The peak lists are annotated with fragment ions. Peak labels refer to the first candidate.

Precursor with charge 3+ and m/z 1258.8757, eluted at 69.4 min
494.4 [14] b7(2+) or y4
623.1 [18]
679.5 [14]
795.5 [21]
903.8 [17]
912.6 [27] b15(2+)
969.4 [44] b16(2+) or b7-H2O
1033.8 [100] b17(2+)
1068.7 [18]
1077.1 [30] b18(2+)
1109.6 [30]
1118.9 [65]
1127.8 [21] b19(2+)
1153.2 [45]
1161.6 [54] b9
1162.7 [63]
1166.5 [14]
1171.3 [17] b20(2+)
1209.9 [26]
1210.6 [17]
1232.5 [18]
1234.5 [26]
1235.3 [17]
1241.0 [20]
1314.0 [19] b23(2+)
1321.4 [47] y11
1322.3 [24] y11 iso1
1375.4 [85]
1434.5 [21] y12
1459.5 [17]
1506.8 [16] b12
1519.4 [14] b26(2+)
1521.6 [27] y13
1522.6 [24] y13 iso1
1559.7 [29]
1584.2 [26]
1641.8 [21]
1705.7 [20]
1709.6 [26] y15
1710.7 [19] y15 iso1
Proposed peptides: {"[+229.1629]-HLAGYESSSTLMTSELESTSLGDS[+79.9663]DEEDTMSR": "low", "[+229.1629]-HLAGYESSSTLMTSELESTSLGDSDEEDTMS[+79.9663]R": "very low", "[+229.1629]-HLAGYESSSTLMTSELESTSLGDSDEEDT[+79.9663]MSR": "very low"}
The site of the modification is ambiguous.
Organism: Homo sapiens
Precursor neutral mass: 3773.605 Da

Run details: The sample was taken from Homo sapiens. The study examines how short (3 h) amino acid withdrawal remodels the phosphoproteome of cytosolic and nuclear fractions of HEK293T cells. Fractionated samples from fed and starved cells were combined by TMT labelling, enriched for phosphopeptides and split into high-pH fractions. Recorded for this sample: strain: HEK293T; material: cells; extract: phosphopeptide enrichment (Fe-NTA); fraction: 6. Proteolysis: trypsin. Which instrument and fragmentation? Orbitrap Fusion Lumos and CID. Fragment masses are of low resolution, good to about 0.5 m/z.